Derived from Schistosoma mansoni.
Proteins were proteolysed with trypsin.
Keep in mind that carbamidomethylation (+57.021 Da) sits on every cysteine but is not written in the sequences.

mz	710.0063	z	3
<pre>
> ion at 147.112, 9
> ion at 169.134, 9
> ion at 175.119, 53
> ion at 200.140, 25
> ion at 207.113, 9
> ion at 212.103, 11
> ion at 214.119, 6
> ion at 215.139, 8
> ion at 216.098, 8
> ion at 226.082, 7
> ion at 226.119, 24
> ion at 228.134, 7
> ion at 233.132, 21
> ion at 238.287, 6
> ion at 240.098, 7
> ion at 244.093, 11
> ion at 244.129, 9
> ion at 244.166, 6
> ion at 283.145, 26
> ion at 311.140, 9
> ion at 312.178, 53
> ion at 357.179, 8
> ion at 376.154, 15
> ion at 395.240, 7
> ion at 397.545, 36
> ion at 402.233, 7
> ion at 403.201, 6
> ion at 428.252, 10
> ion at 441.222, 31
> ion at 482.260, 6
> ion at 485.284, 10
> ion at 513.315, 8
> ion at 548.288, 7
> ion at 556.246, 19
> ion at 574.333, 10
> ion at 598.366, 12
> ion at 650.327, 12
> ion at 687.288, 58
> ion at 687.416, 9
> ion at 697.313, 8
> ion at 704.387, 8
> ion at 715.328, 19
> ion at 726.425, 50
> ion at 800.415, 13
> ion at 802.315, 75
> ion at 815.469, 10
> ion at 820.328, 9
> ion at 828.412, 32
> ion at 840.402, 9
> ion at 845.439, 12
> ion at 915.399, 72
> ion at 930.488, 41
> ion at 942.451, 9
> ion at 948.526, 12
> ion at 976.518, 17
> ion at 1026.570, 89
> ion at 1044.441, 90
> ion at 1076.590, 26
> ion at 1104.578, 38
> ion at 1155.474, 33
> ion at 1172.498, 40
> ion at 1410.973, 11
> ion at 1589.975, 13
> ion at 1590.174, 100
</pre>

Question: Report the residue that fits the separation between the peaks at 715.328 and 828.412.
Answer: Difference 113.084, in line with leucine or isoleucine (L/I) (residue mass 113.084).

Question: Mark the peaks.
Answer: y(1) 175.119; internal-LN-28 200.140; internal-NE-28 216.098; internal-NE-18 226.082; b(2)-18 226.119; internal-LN 228.134; internal-NE 244.093; b(2) 244.129; y(2) 312.178; internal-LNE 357.179; y(3) 441.222; y(4) 556.246; y(5) 687.288; b(6)-18 697.313; b(6) 715.328; a(7) 800.415; y(6) 802.315; b(7) 828.412; y(7) 915.399; y(8) 1044.441; y(9)-17 1155.474; y(9) 1172.498

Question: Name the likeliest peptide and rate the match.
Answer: KDDLNELKQELDMDEHR
Assignment confidence: 99%
Probably mixed in: RSQLIQYSQPNQINLTAR, 3+, precursor 710.72. Ions: b(4) 485.284; y(5) 574.333; b(5) 598.366; y(6) 687.416; b(6) 726.425; y(7) 815.469; b(8) 976.518; y(9) 1026.570; b(9) 1104.578